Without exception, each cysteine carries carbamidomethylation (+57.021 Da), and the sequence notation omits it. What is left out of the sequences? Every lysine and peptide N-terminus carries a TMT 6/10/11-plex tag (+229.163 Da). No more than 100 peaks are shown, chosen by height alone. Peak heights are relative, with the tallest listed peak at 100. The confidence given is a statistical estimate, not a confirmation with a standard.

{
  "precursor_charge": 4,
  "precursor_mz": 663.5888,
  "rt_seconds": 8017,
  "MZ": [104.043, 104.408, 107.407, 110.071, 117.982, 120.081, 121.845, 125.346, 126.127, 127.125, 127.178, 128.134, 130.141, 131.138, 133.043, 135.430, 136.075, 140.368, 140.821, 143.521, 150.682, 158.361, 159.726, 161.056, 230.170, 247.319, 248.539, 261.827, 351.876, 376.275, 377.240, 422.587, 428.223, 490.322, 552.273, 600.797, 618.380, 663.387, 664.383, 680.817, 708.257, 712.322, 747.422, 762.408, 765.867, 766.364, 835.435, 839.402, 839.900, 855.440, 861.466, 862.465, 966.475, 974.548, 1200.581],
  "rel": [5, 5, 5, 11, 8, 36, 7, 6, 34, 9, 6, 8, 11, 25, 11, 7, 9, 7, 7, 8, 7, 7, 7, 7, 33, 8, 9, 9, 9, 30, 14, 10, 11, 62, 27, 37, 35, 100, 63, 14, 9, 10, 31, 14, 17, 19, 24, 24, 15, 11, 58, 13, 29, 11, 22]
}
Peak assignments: 376.275 y1, 835.435 y5, 966.475 y6, 552.273 y7(2+), 1200.581 y8, 600.797 y8(2+), 680.817 y9(2+), 765.867 y11(2+), 839.402 y12(2+), 377.240 b1, 490.322 b2, 618.380 b3, 747.422 b4, 861.466 b5, 974.548 b6, 110.071 Imm-H, 120.081 Imm-F, 133.043 Imm-C(cam), 230.170 cleaved tag, 126.127 reporter ion, 127.125 reporter ion, 128.134 reporter ion, 130.141 reporter ion, 131.138 reporter ion, 766.364 y11(2+) 13C, 839.900 y12(2+) 13C, 862.465 b5 13C
Rank 1: FIQENIFGICPHMTEDNK (confidence 0.99)
Precursor mass error: -1.1 ppm; Explained intensity: 64%; Bond coverage: 13 of 17; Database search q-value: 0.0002; Protein: Protein disulfide-isomerase (PDIA3, A0ABI8ACP4); Organism: Felis catus; Measured neutral mass: 2650.326 Da; Order not shown by the fragments: G8-I9, T14-N17

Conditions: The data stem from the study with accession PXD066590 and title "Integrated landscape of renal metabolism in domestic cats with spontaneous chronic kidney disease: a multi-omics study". Source organism: Felis catus. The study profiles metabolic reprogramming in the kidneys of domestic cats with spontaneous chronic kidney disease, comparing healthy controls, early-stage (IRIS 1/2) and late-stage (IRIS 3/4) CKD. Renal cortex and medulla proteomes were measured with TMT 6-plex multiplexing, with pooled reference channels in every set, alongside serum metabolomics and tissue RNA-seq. Recorded for this sample: material: kidney medulla. Digestion: trypsin. Data were collected on Orbitrap Fusion Lumos.